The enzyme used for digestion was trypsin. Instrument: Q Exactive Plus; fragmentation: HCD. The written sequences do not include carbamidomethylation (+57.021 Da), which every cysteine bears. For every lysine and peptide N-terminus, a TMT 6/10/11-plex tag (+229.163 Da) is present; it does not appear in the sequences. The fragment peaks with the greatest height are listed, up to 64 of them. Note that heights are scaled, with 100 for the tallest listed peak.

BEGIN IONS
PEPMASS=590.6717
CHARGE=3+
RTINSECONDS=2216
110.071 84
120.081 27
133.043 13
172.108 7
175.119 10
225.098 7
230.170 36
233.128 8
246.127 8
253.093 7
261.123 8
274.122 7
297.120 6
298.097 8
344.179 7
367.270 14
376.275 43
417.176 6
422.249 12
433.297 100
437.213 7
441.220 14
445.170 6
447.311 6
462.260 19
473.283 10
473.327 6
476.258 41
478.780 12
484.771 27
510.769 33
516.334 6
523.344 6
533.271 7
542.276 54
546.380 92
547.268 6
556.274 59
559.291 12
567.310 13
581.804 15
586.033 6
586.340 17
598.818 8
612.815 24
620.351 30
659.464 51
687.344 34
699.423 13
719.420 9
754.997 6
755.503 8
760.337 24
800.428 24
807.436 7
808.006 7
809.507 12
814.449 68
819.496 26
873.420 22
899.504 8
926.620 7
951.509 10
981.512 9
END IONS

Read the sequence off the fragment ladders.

The precursor m/z of 590.6717 at charge 3+ translates to a neutral mass of 1768.993 Da.

y ions, from the C-terminus, starting at water plus a proton (19.018):
y1 376.275: +357.257 = K(+229.16)
y2 433.297: +57.022 = G
y3 546.380: +113.083 = L/I
y4 659.464: +113.084 = L/I
y5 819.496: +160.032 = C(+57.02)
Step from the last y ion to MH+: 950.50 = an unread stretch

b series, reading in from the N-terminus, initial value a proton (1.007):
b ion 586.340: +585.333 = an unread stretch
b ion 699.423: +113.083 = L/I
b ion 814.449: +115.026 = D
b ion 951.509: +137.060 = H

From these steps alone: [gap 585.333]LDHCLLGK. Mass does not tell L from I, so L stands for either.

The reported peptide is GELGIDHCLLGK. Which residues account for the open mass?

(tmt)-GELG weighs 585.333, for the gap of 585.333.
Calculated mass 1768.991 Da; observed 1768.993 Da.

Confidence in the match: secure, 99%
Marked peaks:
110.071,imm H
133.043,imm C(cam)
225.098,int(DH-CO)
230.170,cleaved tag
246.127,int(CL-CO)
253.093,int(DH)
274.122,int(CL)
298.097,int(HC)
376.275,y1
433.297,y2
476.258,b7 2+
478.780,y6 2+
546.380,y3
547.268,b8-H2O 2+
556.274,b8 2+
586.340,b4
612.815,b9 2+
659.464,y4
699.423,b5
814.449,b6
819.496,y5
951.509,b7